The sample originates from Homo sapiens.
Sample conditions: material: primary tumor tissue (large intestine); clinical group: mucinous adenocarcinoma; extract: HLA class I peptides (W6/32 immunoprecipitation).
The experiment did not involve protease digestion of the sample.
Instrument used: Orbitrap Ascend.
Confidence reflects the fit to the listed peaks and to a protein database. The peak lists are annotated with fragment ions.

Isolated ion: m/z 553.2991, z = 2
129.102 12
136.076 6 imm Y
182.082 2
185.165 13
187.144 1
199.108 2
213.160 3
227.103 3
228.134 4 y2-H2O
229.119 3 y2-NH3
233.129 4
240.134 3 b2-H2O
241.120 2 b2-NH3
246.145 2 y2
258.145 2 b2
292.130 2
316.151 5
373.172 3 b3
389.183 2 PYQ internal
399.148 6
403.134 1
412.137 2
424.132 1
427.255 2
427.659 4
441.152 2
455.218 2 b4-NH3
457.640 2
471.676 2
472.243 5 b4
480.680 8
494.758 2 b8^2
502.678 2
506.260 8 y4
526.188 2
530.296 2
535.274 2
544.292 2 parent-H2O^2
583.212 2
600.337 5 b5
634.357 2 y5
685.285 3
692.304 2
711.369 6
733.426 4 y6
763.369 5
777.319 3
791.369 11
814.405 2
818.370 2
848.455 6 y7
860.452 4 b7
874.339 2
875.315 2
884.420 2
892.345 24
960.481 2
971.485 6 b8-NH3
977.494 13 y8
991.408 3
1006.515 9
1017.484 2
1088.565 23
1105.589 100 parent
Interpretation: KEDVKPYQV
Confidence: 0.99
Modified residues: none
Chemical formula: C50H80N12O16
Error: +1.9 ppm
Cleavages seen: 7 of 8
Protein: Protein C-ets-1 (ETS1, P14921)
Location: 134-142
Likely interfering peptide: YEDRQVPEA [z=2] - y3 316.151, b5 692.304, b6 791.369, y7 814.405